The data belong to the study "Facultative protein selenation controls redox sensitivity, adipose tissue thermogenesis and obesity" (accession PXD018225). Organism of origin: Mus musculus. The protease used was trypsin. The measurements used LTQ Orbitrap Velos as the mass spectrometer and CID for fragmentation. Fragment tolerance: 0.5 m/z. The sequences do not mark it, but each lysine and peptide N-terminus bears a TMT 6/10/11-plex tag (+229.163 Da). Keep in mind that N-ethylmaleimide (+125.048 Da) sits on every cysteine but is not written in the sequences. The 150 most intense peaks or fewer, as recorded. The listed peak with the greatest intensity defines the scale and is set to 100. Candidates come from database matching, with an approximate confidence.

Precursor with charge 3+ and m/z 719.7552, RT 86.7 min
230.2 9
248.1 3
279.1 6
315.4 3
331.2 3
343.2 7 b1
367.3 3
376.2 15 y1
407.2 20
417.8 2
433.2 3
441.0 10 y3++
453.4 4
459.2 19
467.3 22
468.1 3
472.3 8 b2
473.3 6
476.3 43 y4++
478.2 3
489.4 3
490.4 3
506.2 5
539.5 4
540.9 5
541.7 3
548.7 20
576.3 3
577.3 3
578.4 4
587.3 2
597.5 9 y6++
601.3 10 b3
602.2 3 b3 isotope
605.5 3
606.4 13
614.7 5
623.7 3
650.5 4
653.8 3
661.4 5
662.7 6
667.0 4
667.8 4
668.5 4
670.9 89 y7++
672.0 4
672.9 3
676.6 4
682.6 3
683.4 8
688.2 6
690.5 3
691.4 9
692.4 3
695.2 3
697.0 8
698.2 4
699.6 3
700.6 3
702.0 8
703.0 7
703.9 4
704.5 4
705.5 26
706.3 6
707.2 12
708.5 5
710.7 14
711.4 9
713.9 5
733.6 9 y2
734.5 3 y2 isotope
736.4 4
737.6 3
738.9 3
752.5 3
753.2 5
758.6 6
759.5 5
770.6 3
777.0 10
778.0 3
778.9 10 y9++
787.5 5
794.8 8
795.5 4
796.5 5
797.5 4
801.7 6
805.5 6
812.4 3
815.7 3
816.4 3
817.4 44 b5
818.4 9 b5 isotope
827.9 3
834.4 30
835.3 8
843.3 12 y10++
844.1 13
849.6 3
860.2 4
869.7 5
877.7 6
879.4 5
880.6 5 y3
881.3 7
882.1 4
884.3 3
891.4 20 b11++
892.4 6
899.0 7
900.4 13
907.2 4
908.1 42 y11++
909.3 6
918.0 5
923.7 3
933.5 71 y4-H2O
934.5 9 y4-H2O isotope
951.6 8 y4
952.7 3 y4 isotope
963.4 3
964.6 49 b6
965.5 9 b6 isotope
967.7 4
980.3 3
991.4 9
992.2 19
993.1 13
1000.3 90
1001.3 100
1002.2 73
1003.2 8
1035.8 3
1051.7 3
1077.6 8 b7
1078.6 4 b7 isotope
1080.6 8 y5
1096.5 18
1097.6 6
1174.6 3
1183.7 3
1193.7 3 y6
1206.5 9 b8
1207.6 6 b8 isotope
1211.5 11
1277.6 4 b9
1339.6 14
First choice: IEETDFLEAFKK
Confidence in the match: 0.99
Mods: only the fixed ones
Elemental formula: C92[13C]12H164N17[15N]3O28
Monoisotopic mass: 2156.2338 Da
Error: +4.6 ppm
Intensity explained: 35%
Bond coverage: 10 of 11
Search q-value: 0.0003
Protein: ATPase family gene 2 protein homolog B (Afg2b, A0A7N9VSG0)
Taxon: Mus musculus
Precursor neutral mass: 2156.244 Da